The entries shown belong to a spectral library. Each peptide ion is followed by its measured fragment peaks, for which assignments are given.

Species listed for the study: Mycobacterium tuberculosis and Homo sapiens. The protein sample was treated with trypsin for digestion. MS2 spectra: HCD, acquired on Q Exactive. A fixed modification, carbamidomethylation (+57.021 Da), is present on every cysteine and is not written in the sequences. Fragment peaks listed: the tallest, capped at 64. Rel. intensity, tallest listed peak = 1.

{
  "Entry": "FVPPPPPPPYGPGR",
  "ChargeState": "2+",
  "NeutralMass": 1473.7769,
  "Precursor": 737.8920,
  "mass": [101.071, 102.055, 110.071, 120.080, 126.055, 129.102, 130.065, 130.086, 136.075, 147.112, 159.091, 167.117, 169.133, 175.118, 183.112, 185.091, 187.143, 195.076, 195.112, 201.123, 211.107, 212.102, 213.086, 215.138, 219.148, 226.118, 228.133, 229.117, 247.143, 283.143, 294.143, 296.123, 310.101, 312.148, 312.181, 314.133, 323.667, 329.181, 330.163, 372.194, 379.232, 397.168, 420.720, 469.246, 510.241, 517.773, 566.298, 601.249, 614.825, 646.329, 700.316, 743.380, 828.339, 840.432, 886.397, 937.486, 1001.420, 1034.538, 1131.587, 1172.485, 1224.485, 1228.642, 1241.508, 1342.562],
  "intensity": [0.043, 0.059, 0.056, 0.152, 0.684, 0.131, 0.047, 0.064, 0.230, 0.091, 0.178, 0.209, 0.041, 0.216, 0.143, 0.104, 0.305, 0.068, 0.438, 0.363, 0.121, 0.102, 0.197, 0.112, 0.090, 0.040, 0.041, 0.122, 0.046, 0.046, 0.142, 0.082, 0.042, 0.195, 0.069, 0.093, 0.071, 0.051, 0.067, 0.497, 0.067, 0.050, 0.657, 1.000, 0.063, 0.761, 0.558, 0.184, 0.247, 0.138, 0.106, 0.272, 0.050, 0.506, 0.192, 0.475, 0.046, 0.756, 0.186, 0.109, 0.047, 0.053, 0.396, 0.049],
  "ion": ["", "", "", "imm. F", "", "", "", "", "imm. Y", "", "", "internal PP-28", "", "y1", "", "", "", "", "internal PP", "", "", "internal GPG", "", "", "a2", "", "", "", "b2", "", "", "", "", "", "", "", "", "", "", "y7(2+)", "", "", "y8(2+)", "y9(2+)", "", "y10(2+)", "y11(2+)", "", "y12(2+)", "y6", "", "y7", "", "y8", "", "y9", "", "y10", "y11", "", "", "y12", "", ""]
}
Probability: 99%

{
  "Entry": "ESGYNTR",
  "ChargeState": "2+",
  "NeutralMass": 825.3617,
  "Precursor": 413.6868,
  "mass": [101.071, 102.055, 107.049, 110.071, 112.087, 113.071, 115.086, 116.071, 117.066, 119.049, 126.055, 126.077, 129.102, 130.086, 136.075, 138.077, 142.122, 143.117, 144.065, 147.112, 154.049, 158.092, 159.076, 171.076, 175.118, 181.060, 187.144, 188.102, 189.087, 193.097, 198.109, 199.071, 210.086, 210.109, 216.098, 221.091, 231.076, 240.136, 259.139, 276.166, 278.113, 323.654, 355.172, 356.154, 360.174, 372.198, 373.182, 390.208, 401.176, 422.211, 430.201, 438.197, 443.172, 458.710, 480.723, 536.245, 542.277, 553.270, 593.264, 610.292, 646.298, 697.324, 702.309, 785.343],
  "intensity": [0.068, 0.098, 0.027, 0.033, 0.062, 0.036, 0.032, 0.041, 0.025, 0.046, 0.245, 0.079, 0.111, 0.042, 1.000, 0.035, 0.045, 0.029, 0.030, 0.032, 0.045, 0.066, 0.039, 0.206, 0.268, 0.162, 0.311, 0.029, 0.073, 0.328, 0.086, 0.120, 0.031, 0.026, 0.055, 0.033, 0.031, 0.025, 0.059, 0.200, 0.025, 0.062, 0.043, 0.052, 0.026, 0.057, 0.236, 0.519, 0.026, 0.041, 0.041, 0.031, 0.027, 0.041, 0.182, 0.040, 0.029, 0.135, 0.050, 0.333, 0.055, 0.104, 0.033, 0.025],
  "ion": ["", "a1", "", "", "imm. R-17", "", "", "", "", "", "", "", "", "", "imm. Y", "", "", "", "", "", "", "y1-17", "", "", "y1", "", "", "internal NT-28", "a2", "internal GY-28", "", "b2-18", "", "", "internal NT", "internal GY", "", "", "y2-17", "y2", "internal YN", "", "", "", "", "y3-18", "y3-17", "y3", "", "", "", "", "", "", "", "y4-17", "", "y4", "y5-17", "y5", "", "y6", "", ""]
}
Probability: 99%

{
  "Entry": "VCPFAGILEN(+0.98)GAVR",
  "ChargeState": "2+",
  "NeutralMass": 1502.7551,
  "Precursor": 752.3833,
  "mass": [101.071, 110.071, 117.102, 120.081, 129.102, 130.086, 133.043, 136.075, 143.118, 147.112, 159.091, 171.076, 171.112, 173.128, 175.118, 183.149, 185.091, 197.128, 201.123, 215.139, 217.133, 219.113, 228.134, 232.111, 234.144, 237.122, 242.149, 243.079, 245.128, 247.142, 260.106, 266.147, 268.092, 274.185, 283.143, 286.102, 316.165, 325.186, 373.185, 402.244, 405.157, 448.274, 457.233, 458.276, 476.195, 486.274, 517.271, 599.349, 622.834, 646.311, 759.398, 816.405, 836.468, 872.484, 873.452, 913.462, 929.503, 1000.538, 1036.571, 1043.554, 1048.523, 1147.610, 1244.659, 1246.642],
  "intensity": [0.142, 0.092, 0.476, 0.737, 0.258, 0.099, 0.160, 0.598, 0.202, 0.220, 0.163, 0.043, 0.077, 0.313, 0.293, 0.069, 0.079, 0.041, 0.207, 0.097, 0.590, 0.044, 0.070, 0.189, 0.132, 0.098, 0.081, 0.199, 0.436, 0.076, 0.380, 0.065, 0.130, 0.042, 0.093, 0.166, 0.237, 0.070, 0.282, 0.922, 0.112, 0.086, 0.071, 0.144, 0.092, 0.141, 0.443, 0.078, 0.256, 0.272, 0.532, 0.089, 0.146, 0.181, 0.042, 0.170, 0.678, 0.653, 0.114, 0.062, 0.076, 0.174, 1.000, 0.042],
  "ion": ["", "", "", "imm. F", "", "", "imm. C(cam)", "", "internal GI-28", "", "", "", "internal GI", "", "y1", "", "", "", "", "", "internal PF-28", "internal FA", "internal GAV", "a2", "", "", "internal AGI", "", "internal PF", "", "b2", "", "", "y2", "", "", "internal PFA", "", "internal PFAG", "y4", "internal CPF", "", "", "", "internal CPFA", "internal PFAGI", "y5", "internal PFAGIL", "y12(2+)", "y6", "y7", "", "", "y8", "", "", "y9", "y10", "", "", "", "y11", "y12", ""]
}
Probability: 99%